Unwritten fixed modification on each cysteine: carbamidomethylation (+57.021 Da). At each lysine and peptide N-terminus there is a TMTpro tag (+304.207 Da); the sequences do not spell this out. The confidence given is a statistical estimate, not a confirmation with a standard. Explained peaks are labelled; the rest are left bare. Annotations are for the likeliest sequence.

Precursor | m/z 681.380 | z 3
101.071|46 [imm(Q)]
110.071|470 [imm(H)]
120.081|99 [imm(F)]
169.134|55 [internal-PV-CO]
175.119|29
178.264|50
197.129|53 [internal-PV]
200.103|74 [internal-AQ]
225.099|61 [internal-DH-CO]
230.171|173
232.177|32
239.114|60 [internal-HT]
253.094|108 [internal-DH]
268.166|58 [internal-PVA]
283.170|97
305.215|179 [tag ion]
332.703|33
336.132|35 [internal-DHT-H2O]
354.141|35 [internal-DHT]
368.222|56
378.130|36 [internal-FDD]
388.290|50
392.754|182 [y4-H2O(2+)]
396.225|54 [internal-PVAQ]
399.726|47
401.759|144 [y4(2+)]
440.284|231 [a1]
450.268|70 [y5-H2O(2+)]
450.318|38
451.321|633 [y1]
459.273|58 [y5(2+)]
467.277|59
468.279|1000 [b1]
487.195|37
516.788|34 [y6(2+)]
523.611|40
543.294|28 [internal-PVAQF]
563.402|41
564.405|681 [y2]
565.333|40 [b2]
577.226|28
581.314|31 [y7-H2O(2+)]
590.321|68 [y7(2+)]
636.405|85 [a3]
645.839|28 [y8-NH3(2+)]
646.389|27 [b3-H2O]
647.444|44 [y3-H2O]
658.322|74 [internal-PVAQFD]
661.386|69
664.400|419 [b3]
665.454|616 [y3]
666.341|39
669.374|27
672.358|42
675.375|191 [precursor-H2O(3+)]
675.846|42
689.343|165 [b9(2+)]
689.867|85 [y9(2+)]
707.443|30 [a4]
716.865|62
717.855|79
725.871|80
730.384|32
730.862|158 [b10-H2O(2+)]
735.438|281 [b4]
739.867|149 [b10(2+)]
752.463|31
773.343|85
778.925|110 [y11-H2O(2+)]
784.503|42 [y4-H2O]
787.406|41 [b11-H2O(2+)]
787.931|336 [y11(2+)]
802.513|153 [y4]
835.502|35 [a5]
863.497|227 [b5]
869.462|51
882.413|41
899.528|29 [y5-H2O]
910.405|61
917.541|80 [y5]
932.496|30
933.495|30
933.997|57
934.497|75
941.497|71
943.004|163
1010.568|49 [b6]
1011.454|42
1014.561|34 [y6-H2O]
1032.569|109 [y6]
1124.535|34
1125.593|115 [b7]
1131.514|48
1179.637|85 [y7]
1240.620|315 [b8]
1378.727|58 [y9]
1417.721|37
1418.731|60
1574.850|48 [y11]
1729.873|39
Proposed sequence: YPVAQFDDHTLK [99%]
Modified residues: only the fixed ones | Calculated monoisotopic mass: 2041.1130 Da | Protein's organism: Mus musculus | Order taken from the database: none

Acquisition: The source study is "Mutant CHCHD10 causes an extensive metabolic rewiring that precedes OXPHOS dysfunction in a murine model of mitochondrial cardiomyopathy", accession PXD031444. This sample is of Mus musculus origin. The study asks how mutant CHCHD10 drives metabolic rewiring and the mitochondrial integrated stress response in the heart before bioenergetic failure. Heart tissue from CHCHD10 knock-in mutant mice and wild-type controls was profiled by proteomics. Conditions of this sample: material: heart. The protease here was trypsin. Precursors were fragmented using HCD; instrument: Orbitrap Fusion Lumos.